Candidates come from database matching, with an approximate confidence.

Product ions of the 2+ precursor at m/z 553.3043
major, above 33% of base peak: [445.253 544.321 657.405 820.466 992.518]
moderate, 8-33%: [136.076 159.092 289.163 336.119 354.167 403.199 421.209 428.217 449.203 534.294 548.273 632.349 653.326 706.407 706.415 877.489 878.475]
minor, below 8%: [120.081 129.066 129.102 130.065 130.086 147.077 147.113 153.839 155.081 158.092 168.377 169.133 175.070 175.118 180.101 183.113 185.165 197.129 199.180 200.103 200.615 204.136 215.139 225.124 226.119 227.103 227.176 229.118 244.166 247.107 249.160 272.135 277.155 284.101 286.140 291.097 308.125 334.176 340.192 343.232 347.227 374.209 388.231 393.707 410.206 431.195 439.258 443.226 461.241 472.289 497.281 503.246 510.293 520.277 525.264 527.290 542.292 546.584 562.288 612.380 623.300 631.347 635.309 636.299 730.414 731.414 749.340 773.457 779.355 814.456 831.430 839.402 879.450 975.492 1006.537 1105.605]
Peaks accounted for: 136.076 imm(Y); 158.092 y1-NH3; 175.118 y1; 229.118 b2; 249.160 int(YL-CO); 272.135 y3-NH3; 277.155 int(YL); 286.140 b3; 289.163 y3; 334.176 int(GYL); 336.119 int(N(+0.98)GY); 388.231 y4; 421.209 a4; 431.195 b4-H2O; 445.253 y5; 449.203 b4; 527.290 y6-NH3; 534.294 a5; 544.321 y6; 562.288 b5; 657.405 y7; 820.466 y8; 877.489 y9; 975.492 y10-NH3; 992.518 y10; 1105.605 precursor
Interpretation: LN(+0.98)GYLVGVGGR
Estimated probability: 99%
PTMs: deamidation on N2
Calculated monoisotopic mass: 1104.5928 Da
Error: +1.2 ppm
Bonds covered: 9 of 10
From protein: peptide-methionine (S)-S-oxide reductase (LOC113501230, A0A7E5WBL8)
Position in protein: 189-199
Precursor neutral mass: 1104.594 Da
Residues the ladder does not order: none

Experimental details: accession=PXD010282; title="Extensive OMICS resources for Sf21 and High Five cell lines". The study's record names Spodoptera frugiperda and Trichoplusia ni. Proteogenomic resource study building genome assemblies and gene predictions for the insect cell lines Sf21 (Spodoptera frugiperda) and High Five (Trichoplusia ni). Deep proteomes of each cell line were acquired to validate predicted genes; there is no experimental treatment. Sample conditions: strain: High Five; material: cells; extract: tryptic peptides, high pH reversed-phase prefractionated; method: MaxQuant Andromeda peak list, HCD FTMS. Digestion of the proteins employed trypsin. The peak lists were processed by MaxQuant, which moves fragments of known charge to their 1+ m/z.